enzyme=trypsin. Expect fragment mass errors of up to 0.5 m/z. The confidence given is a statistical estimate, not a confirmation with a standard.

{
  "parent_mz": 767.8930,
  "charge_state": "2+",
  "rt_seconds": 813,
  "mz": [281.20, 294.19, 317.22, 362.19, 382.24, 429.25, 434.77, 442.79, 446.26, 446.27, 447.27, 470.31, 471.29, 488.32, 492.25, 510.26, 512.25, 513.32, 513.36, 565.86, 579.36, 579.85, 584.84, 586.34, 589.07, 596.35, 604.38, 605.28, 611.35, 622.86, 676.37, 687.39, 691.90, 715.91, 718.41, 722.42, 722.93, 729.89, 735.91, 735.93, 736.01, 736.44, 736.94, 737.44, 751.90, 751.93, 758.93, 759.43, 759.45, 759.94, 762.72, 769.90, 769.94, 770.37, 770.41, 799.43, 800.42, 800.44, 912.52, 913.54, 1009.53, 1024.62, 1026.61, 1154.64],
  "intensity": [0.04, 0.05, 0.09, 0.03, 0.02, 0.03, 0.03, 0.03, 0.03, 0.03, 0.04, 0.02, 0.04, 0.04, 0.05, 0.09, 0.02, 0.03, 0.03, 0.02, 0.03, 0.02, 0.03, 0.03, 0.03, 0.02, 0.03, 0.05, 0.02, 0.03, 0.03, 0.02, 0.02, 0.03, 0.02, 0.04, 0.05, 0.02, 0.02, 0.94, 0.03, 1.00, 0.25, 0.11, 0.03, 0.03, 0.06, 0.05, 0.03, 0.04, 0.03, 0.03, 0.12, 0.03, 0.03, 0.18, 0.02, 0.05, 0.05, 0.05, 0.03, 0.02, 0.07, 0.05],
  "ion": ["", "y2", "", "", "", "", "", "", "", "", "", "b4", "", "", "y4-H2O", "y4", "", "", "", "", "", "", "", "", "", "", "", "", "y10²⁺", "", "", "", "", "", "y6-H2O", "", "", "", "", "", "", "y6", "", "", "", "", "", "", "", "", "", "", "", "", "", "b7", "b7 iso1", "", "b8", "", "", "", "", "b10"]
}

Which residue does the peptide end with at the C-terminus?
It is lysine (K).

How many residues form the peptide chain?
13 residues.

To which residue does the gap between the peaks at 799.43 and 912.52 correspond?
Subtraction gives 113.09, which matches the residue mass of leucine or isoleucine (L/I) (113.08).

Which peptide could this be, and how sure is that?
ALERDVDLIESM[Oxidation]K (99%)

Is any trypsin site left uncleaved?
1, C-terminal to R4.

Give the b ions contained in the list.
b4, b7, b8 and b10.

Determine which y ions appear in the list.
y2, y4, y6 and y10.

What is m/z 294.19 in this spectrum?
m/z: 294.19 | Ion: y2 | Description: the last 2 residues (MK), charge 1+